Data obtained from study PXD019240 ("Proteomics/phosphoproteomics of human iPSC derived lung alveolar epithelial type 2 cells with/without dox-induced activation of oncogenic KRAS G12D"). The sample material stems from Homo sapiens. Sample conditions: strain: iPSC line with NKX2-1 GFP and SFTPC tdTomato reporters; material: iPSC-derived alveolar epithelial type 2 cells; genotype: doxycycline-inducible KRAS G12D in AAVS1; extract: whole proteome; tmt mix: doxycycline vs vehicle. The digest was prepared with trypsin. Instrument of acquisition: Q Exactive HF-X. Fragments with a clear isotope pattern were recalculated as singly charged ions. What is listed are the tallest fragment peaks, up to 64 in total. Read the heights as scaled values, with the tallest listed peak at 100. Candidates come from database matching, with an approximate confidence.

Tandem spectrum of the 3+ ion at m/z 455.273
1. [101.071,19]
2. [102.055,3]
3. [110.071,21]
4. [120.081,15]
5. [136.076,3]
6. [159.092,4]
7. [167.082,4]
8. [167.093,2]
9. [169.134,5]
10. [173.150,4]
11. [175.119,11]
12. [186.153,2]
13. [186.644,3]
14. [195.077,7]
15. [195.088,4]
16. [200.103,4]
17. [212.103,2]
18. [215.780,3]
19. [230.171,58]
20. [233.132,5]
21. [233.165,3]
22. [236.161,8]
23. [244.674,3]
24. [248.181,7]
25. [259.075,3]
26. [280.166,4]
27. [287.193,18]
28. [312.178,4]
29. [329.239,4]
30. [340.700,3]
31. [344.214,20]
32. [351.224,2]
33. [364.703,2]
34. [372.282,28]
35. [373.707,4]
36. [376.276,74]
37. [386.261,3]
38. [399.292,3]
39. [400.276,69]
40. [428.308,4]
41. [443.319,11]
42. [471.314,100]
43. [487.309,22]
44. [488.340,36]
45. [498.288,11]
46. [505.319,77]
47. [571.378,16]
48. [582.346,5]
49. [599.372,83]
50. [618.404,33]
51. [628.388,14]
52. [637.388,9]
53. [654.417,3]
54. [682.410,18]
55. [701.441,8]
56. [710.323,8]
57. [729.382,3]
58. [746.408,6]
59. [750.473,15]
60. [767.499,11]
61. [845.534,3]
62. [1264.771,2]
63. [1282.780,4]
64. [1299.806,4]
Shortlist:
1) [TMT6plex]-GIAQM[Oxidation]LEK[TMT6plex] 99%
Chemical formula: C54[13C]8H108N12[15N]2O17S; Calculated mass: 1362.7947 Da; Cleavages seen: 7 of 7; From protein: Casein kinase II subunit beta (CSNK2B, P67870); Residues the ladder does not order: none
Peak identities: 471.31 is b_3, 599.37 is b_4, 505.32 is y_2, 376.28 is y_1, 400.28 is b_2, 230.17 is intact tag, 618.40 is y_3, 372.28 is a_2, 487.31 is y_2-H2O, 101.07 is immonium Q, 682.41 is precursor 2+, 287.19 is b_1, 571.38 is a_4, 443.32 is a_3, 701.44 is y_4-CH4SO, 746.41 is b_5, 582.35 is b_4-NH3, 200.10 is internal-AQ, 102.06 is immonium E, 729.38 is b_5-NH3